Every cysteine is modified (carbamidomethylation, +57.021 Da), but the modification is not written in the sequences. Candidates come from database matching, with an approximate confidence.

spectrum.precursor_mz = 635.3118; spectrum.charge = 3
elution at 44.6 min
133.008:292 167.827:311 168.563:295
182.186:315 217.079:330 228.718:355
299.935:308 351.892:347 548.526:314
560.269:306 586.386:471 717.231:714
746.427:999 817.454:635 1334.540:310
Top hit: TDLM[Oxidation]NPDVNAACAAAILK [0.60] / none of these [0.40]
Precursor neutral mass: 1902.914 Da
Fragment assignments: 217.079: b(2), 586.386: y(6), 746.427: y(7), 817.454: y(8)

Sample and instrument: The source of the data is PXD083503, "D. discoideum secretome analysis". Sampled organism(s): Dictyostelium discoideum. Digestion of the proteins employed trypsin. Acquired on Q Exactive.